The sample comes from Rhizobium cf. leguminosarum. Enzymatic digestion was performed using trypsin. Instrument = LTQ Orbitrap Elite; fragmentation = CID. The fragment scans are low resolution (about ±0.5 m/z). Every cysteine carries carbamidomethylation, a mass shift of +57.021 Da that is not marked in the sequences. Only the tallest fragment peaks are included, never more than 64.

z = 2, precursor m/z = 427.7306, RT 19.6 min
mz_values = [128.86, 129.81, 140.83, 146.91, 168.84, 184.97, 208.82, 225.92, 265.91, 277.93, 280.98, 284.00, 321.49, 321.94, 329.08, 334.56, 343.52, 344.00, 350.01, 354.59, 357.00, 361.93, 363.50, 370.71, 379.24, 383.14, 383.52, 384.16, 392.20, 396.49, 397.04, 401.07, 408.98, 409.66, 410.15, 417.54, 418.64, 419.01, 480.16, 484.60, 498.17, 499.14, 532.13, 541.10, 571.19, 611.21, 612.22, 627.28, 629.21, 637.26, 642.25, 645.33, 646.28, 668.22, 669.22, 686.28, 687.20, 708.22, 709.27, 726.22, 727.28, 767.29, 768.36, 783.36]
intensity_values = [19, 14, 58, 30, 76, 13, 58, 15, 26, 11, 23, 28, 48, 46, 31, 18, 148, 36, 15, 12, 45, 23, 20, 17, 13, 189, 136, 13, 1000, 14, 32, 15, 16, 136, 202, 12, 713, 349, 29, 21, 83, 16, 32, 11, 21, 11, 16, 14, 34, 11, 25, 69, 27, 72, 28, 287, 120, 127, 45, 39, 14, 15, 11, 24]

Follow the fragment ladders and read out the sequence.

Charge 2+ and m/z 427.7306 put the neutral mass of the precursor at 853.447 Da.

y-ion ladder, read starting at the C-terminus, from H2O plus a proton (19.018):
y1 146.91: +127.89 = K/Q
y2 284.00: +137.09 = H
y3 397.04: +113.04 = L/I
y4 498.17: +101.13 = T
y5 629.21: +131.04 = M
y6 686.28: +57.07 = G
y7 783.36: +97.08 = P
Last y ion to MH+: 71.09 = A

b series, read from the N-terminus, starting from a proton (1.007):
b2 168.84: +167.83 = a gap that could be A + P
b4 357.00: +188.16 = a gap that could be G + M, or S + T
b6 571.19: +214.19 = a gap that could be D + V, or L/I + T
b7 708.22: +137.03 = H
Mass difference, last b ion to MH+ minus H2O: 128.22 = K/Q

Spectrum assigned to APGMTLHK (calc. 853.448 Da). Telling L from I or K from Q takes more than these masses.

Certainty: confident
Assignments:
  392.20 y7++
  418.64 p-H2O++
  686.28 y6
  383.14 y7-H2O++
  343.52 y6++
  708.22 b7
  687.20 y6 isotope
  498.17 y4
  168.84 b2
  668.22 y6-H2O
  709.27 b7 isotope
  357.00 b4
  629.21 y5
  397.04 y3
  329.08 a4
  146.91 y1
  480.16 y4-H2O
  284.00 y2
  783.36 y7
  571.19 b6
  499.14 y4 isotope